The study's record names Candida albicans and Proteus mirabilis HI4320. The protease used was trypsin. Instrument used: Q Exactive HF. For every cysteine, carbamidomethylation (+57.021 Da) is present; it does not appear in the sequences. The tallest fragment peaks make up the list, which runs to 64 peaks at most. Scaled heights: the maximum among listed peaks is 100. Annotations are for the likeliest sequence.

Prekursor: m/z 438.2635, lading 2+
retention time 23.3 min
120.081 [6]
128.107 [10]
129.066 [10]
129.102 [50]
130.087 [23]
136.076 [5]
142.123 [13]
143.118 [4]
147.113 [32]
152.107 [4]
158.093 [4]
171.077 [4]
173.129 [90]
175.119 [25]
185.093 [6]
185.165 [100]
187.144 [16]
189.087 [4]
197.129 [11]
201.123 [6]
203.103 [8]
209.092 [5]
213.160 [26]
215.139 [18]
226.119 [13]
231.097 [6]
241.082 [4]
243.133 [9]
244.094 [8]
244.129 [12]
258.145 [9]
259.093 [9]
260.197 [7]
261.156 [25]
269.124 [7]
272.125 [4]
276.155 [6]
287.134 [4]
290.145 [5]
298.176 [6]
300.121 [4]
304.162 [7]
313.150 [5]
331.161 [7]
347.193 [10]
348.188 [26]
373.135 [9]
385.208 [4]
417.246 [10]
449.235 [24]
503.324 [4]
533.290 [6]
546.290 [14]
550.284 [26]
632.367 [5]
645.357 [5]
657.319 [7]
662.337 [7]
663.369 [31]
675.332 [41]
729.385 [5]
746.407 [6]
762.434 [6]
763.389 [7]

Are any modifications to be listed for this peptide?
None.

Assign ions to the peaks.
- y(1) +K, 147.113
- y(2) +N, 261.156
- y(3) +S, 348.188
- y(4) +T, 449.235
- y(5) +T, 550.284
- y(6) +L, 663.369
- y(7) +V, 762.434
- b(2) +LV, 213.160
- y(1)-H2O, 129.102
- y(1)-NH3, 130.087
- y(2)-NH3, 244.129
- y(3)-NH3, 331.161
- y(6)-H2O, 645.357
- a(2), 185.165

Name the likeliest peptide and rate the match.
1. LVLTTSNK, 99%

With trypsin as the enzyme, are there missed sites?
Zero.

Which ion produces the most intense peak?
The peak at m/z 185.165 is the ion a(2), which here means the first 2 residues (LV), charge 1+, minus CO.

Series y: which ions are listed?
y1, y2, y3, y4, y5, y6 and y7.